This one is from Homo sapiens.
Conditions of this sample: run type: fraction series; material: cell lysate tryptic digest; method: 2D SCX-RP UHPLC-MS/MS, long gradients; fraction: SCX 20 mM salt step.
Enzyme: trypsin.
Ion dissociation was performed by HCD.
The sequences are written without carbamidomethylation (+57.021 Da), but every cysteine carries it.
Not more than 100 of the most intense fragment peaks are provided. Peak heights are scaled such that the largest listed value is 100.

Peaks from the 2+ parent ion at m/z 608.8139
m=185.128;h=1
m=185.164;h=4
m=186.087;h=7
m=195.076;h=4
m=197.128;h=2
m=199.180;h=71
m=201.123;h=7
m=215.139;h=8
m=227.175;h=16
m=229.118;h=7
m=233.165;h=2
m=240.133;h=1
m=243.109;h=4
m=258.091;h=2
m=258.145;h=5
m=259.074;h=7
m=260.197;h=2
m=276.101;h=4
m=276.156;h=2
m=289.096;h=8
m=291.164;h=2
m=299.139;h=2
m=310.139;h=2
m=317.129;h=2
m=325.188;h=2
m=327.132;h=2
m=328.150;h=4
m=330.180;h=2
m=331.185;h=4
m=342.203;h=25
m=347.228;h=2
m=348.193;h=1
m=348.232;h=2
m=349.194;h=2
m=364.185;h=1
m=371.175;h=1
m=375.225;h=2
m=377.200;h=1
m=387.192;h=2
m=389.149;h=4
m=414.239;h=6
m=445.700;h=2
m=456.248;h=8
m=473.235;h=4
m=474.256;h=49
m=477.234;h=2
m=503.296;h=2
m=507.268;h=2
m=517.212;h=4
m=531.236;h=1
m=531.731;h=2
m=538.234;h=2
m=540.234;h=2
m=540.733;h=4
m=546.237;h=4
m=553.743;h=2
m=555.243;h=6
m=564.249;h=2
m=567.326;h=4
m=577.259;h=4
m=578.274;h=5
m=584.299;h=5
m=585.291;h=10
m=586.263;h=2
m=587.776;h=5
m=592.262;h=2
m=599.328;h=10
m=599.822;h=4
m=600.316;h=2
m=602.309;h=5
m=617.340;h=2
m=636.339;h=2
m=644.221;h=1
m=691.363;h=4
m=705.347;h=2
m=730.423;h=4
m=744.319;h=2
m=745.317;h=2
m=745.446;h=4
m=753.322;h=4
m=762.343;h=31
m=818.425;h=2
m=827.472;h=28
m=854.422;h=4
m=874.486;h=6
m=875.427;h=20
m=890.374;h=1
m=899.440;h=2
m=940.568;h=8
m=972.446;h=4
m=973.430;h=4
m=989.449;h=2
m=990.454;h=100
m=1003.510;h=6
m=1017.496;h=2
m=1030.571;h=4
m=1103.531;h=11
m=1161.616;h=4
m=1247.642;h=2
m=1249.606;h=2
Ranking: {"LIDLCQPTQ[Deamidated]K": "99%"}
Modifications: deamidation on Q9; Monoisotopic mass: 1215.6169 Da; Matched intensity: 61%; Bond coverage: 8 of 9; Neutral mass: 1215.613 Da; Stretches of unproven order: Q9-K10
Annotation: 199.180 (a2), 201.123 (int ID-CO), 227.175 (b2), 229.118 (int ID), 258.145 (y2-H2O), 276.156 (y2), 289.096 (int CQ), 310.139 (int PTQ[Deamidated]-H2O), 328.150 (int PTQ[Deamidated]), 342.203 (b3), 377.200 (y3), 389.149 (int DLC), 456.248 (y4-H2O), 474.256 (y4), 584.299 (y5-H2O), 585.291 (y5-NH3), 602.309 (y5), 745.317 (y6-NH3), 762.343 (y6), 875.427 (y7), 972.446 (y8-H2O), 973.430 (y8-NH3), 990.454 (y8), 1103.531 (y9)